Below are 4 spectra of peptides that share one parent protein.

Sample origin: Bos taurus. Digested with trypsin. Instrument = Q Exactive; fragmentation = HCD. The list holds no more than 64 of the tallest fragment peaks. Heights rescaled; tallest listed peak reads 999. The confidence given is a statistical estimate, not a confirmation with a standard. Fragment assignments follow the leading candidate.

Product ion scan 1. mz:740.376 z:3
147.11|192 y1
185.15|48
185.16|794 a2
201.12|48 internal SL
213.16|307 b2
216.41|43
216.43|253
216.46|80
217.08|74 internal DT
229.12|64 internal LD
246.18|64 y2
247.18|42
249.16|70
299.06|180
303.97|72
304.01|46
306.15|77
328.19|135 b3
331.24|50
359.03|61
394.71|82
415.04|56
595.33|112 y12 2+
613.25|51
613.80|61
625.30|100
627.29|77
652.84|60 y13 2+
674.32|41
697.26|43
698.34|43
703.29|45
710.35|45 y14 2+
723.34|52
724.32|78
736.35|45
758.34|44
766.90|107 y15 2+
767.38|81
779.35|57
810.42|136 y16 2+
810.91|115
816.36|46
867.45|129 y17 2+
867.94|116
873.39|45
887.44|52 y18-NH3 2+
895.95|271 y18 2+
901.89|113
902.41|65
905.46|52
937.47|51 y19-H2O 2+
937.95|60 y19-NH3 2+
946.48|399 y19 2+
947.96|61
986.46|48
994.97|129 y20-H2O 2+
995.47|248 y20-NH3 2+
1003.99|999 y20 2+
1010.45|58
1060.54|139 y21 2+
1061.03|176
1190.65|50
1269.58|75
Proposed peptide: VLDTGNSLDDGREASATGTLVK
Match probability: 0.99
Competing matches: none in contention

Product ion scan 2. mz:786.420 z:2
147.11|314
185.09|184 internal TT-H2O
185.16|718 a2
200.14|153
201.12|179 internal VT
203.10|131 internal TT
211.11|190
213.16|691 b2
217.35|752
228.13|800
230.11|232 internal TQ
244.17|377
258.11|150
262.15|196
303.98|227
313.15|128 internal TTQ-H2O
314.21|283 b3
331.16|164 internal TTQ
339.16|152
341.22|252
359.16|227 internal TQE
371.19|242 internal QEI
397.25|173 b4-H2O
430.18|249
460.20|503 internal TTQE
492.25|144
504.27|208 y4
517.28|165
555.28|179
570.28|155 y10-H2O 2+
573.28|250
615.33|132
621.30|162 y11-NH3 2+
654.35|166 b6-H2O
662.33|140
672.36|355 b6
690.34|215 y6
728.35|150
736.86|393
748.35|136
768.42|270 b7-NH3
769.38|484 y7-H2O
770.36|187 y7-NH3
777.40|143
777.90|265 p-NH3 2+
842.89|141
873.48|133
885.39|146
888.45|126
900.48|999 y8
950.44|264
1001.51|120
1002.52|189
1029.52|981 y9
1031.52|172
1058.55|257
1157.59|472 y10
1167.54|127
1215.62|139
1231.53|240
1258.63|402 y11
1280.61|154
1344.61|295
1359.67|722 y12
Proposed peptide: IVTTQEIPGEESLR
Match probability: 0.99
Competing matches: none in contention

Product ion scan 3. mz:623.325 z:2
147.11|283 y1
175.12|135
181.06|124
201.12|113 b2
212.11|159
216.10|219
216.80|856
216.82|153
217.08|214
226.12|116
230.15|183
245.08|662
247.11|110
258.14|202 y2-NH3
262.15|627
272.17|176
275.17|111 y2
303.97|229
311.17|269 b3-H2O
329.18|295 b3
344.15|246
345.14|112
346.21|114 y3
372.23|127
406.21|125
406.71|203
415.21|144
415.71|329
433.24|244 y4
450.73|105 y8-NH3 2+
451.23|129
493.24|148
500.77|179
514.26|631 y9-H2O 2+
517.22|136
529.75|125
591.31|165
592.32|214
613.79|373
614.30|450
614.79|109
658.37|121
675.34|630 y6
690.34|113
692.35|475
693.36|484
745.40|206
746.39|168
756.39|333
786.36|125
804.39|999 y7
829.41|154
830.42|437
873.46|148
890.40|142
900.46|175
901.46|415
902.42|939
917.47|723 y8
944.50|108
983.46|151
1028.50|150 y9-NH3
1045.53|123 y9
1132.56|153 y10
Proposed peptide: LSQIENQSAQK
Match probability: 0.99
Competing matches: none in contention
Probable co-eluting peptide: DEVAHTVTESR [z=2] - 175.12 is y1; 245.08 is b2; 262.15 is y2; 344.15 is b3; 591.31 is y5; 692.35 is y6; 829.41 is y7; 900.46 is y8

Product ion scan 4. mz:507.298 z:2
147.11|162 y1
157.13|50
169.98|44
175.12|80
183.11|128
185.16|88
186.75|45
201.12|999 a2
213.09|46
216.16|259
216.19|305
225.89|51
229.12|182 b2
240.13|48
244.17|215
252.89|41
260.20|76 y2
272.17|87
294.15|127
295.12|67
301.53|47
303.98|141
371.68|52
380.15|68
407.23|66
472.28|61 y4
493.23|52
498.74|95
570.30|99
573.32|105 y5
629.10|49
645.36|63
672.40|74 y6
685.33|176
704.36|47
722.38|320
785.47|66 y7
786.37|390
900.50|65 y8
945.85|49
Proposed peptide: LDLVTPDLK
Match probability: 0.99
Competing matches: none in contention

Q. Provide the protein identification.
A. Microtubule actin crosslinking factor 1 (MACF1, A0AAA9T0L5).